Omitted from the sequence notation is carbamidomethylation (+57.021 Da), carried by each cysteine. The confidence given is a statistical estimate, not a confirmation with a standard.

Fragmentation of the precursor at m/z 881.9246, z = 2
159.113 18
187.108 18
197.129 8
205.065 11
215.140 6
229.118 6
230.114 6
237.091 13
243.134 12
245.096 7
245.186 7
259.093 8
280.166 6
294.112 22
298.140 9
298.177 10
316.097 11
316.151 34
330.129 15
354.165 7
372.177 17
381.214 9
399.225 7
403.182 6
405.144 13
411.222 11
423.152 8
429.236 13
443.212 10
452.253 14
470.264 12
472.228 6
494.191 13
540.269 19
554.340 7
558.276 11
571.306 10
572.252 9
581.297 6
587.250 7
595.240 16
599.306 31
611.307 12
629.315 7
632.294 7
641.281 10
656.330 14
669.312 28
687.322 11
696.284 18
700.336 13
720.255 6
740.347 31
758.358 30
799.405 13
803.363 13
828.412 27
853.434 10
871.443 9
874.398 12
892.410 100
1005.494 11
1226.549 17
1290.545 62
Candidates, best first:
1) SVELEEALPVTTAEGM[Oxidation]A [secure]
Formula: C74H123N17O30S; Calculated monoisotopic mass: 1761.8342 Da; Share of listed intensity explained: 73%; Order taken from the database: S1-V2, P9-V10, M16-A17
Peak assignments:
237.091,y2 +M[Oxidation]A
294.112,y3 +G
423.152,y4 +E
494.191,y5 +A
595.240,y6 +T
696.284,y7 +T
892.410,y9 +PV
1005.494,y10 +L
187.108,b2 +SV
316.151,b3 +E
429.236,b4 +L
558.276,b5 +E
687.322,b6 +E
758.358,b7 +A
871.443,b8 +L
230.114,y3-CH4SO
405.144,y4-H2O
632.294,y7-CH4SO
828.412,y9-CH4SO
874.398,y9-H2O
298.140,b3-H2O
411.222,b4-H2O
540.269,b5-H2O
669.312,b6-H2O
740.347,b7-H2O
853.434,b8-H2O
159.113,a2
197.129,int PV
205.065,int GM[Oxidation]
215.140,int EL-CO
229.118,int VE
243.134,int EL
259.093,int EE
280.166,int PVT-H2O
298.177,int PVT
330.129,int EEA
354.165,int ELE-H2O
372.177,int ELE
399.225,int PVTT
403.182,int TTAE
443.212,int LEEA
470.264,int PVTTA
599.306,int PVTTAE

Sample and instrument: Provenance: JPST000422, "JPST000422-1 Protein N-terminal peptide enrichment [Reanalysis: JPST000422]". Sample conditions: run type: fraction series; organism: Homo sapiens; strain: HEK293T; material: cells; extract: TrypN digest, SCX salt gradient fractionation; fraction: SCX fraction 4. Protease used: trypsin. Acquired on Orbitrap Fusion Lumos.